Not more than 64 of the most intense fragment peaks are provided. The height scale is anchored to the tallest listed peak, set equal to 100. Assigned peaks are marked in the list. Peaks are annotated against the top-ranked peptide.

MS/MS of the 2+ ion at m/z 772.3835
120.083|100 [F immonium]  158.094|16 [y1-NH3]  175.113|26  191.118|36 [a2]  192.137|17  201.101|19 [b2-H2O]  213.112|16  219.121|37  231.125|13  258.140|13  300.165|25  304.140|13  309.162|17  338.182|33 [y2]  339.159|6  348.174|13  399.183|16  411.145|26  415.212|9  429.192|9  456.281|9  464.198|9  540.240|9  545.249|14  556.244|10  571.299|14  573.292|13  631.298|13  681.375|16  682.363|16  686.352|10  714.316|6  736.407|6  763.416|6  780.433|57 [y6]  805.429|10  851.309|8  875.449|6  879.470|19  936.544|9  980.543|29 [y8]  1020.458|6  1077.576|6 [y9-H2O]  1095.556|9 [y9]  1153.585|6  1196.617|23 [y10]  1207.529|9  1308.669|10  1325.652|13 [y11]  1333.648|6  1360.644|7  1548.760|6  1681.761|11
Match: FAETDTVVLTEYR (99%)
Modified residues: none | Formula: C69H106N16O24 | Monoisotopic mass: 1542.7566 Da | Matched intensity: 39% | Cleavages seen: 6 of 12 | From protein: Large ribosomal subunit protein uL10 (rplJ, Q8NT29) | Neutral mass: 1542.752 Da | Stretches of unproven order: F1-A2, T6-V7, V8-E11, Y12-R13

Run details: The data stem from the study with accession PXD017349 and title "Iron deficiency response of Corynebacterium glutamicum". Sample: Corynebacterium glutamicum ATCC 13032. The sample: strain: ATCC 13032; genotype: wild type; material: cells; medium: glucose minimal medium; time: late exponential phase; treatment: regular iron; dose: 36 µM iron. enzyme=trypsin. Mass spectrometer used: TripleTOF 6600.